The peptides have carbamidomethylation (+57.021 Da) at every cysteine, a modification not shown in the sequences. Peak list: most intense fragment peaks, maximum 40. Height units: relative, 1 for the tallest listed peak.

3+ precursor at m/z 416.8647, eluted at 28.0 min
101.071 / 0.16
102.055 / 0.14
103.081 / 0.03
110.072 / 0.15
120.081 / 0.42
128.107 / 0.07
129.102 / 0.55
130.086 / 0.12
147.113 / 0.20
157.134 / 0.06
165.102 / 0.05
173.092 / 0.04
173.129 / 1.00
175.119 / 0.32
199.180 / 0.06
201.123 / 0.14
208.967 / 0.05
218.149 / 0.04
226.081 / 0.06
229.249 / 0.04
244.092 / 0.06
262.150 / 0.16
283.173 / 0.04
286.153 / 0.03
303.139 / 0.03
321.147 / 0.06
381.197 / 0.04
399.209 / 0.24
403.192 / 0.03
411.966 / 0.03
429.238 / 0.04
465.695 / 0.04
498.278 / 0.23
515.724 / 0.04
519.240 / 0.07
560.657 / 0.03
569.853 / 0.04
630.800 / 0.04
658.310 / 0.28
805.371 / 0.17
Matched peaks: y1+ 175.119, y2+ 262.150, y3+ 399.209, y4+ 498.278, y5+ 658.310, y6+ 805.371, y6++ 403.192, b2+ 201.123, y3-H2O+ 381.197, y5-NH3++ 321.147, y8-H2O++ 515.724, a2+ 173.129, EN-H2O internal 226.081, EN internal 244.092, immonium E 102.055, immonium H 110.072, immonium F 120.081
Likeliest peptide: TVENFCVHSR - 99%
Modified residues: only the fixed ones; Mass error: +0.5 ppm; Explained intensity: 65%; Bonds covered: 7 of 9; Source protein: Peptidylprolyl isomerase domain and WD repeat-containing protein 1 (PPWD1, Q96BP3); Position in protein: 515-524; Organism: Homo sapiens; Observed mass: 1247.572 Da; Order not fixed by the main ion series: T1-V2, E3-N4

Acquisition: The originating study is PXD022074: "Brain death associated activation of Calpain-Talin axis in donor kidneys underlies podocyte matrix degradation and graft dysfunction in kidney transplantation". The origin of the sample is Homo sapiens. Sample details: run type: fraction series; material: kidney cortex biopsy, pooled; fraction: gel slice 10. The protease used was trypsin. Analysis was carried out on Q Exactive HF.